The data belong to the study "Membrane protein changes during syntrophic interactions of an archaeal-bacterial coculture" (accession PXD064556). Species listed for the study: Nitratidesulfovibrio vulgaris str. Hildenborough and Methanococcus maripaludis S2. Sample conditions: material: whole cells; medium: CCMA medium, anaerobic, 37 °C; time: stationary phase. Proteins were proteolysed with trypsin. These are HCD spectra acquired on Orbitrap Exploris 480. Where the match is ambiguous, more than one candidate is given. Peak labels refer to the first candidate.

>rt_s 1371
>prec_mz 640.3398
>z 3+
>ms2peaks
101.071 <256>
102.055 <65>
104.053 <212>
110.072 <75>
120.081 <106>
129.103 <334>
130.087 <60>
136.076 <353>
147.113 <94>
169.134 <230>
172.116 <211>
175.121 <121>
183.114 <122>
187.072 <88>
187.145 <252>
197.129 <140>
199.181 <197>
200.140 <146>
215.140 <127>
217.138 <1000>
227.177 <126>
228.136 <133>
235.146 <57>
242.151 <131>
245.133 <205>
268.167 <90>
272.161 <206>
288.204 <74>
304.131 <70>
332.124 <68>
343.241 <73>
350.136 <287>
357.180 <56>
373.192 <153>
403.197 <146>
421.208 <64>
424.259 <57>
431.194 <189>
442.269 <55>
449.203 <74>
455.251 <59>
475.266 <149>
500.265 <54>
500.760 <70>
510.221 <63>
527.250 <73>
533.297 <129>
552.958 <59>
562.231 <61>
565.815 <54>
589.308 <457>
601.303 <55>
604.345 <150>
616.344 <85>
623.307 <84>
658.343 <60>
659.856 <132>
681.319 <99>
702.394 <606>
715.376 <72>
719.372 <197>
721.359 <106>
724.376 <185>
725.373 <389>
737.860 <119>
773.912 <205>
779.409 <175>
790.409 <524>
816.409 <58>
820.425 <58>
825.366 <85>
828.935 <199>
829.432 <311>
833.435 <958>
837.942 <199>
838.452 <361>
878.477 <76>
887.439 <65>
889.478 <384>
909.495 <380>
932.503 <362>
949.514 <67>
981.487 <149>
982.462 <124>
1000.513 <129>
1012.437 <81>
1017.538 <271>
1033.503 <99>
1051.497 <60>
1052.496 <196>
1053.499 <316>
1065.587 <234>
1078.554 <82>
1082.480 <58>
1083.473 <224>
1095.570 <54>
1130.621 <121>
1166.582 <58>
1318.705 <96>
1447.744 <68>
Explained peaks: y1 +K at 147.113 | y6 at 604.345 | y7 +D at 719.372 | y8 +A at 790.409 | y9 +V at 889.478 | y10 +Q at 1017.538 | y11 +L at 1130.621 | y11++ at 565.815 | y12++ +T at 616.344 | y13 +S at 1318.705 | y13++ at 659.856 | y14 +E at 1447.744 | y14++ at 724.376 | y15++ +V at 773.912 | y16++ +Q at 837.942 | b2 +MI at 245.133 | b3 +Q at 373.192 | b5 +VE at 601.303 | y1-H2O at 129.103 | y1-NH3 at 130.087 | y10-NH3 at 1000.513 | y10-H2O++ at 500.265 | y10-NH3++ at 500.760 | y14-H2O++ at 715.376 | y16-H2O++ at 828.935 | y16-NH3++ at 829.432 | a2 at 217.138 | int QVE at 357.180 | int TLQV at 442.269 | immonium Q at 101.071 | immonium E at 102.055 | immonium M at 104.053
Shortlist: {"MIQVESTLQVADNSGAKK": 0.99}
Modifications: none | Calculated monoisotopic mass: 1917.9830 Da | Precursor mass error: +7.6 ppm | Explained intensity: 36% | Cleavages seen: 12 of 17 | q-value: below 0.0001 | Protein: Large ribosomal subunit protein uL14 (rplN, Q72CH0) | Residues: 1-18 | Protein's organism: Nitratidesulfovibrio vulgaris | Observed mass: 1917.998 Da | Order not fixed by the main ion series: M1-I2, N13-K17
Probable co-eluting peptide: EGYVMLNGATAR, charge 2, m/z 641.32; its peaks: y1 at 175.121 | b2 at 187.072 | b3 at 350.136 | b4 at 449.203 | y5 at 475.266 | y6 at 589.308 | y7 at 702.394 | y8 at 833.435 | y9 at 932.503 | y10 at 1095.570